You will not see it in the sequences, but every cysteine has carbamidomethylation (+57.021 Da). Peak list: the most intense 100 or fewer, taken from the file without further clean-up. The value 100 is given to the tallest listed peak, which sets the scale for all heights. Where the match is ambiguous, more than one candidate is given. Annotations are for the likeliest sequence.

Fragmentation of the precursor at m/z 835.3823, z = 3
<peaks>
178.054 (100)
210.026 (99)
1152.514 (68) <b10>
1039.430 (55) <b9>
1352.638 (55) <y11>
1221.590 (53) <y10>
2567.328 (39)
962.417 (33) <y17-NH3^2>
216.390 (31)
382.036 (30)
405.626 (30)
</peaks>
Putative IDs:
1. MREFM(ox)AAEGIMSEDQLNKMEK: less likely
2. M(ox)REFMAAEGIMSEDQLNKMEK: less likely
Neutral mass: 2503.125 Da

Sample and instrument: Species listed for the study: Leishmania tarentolae and Trypanosoma cruzi cruzi. Digestion enzyme: trypsin. The instrument used was Q Exactive.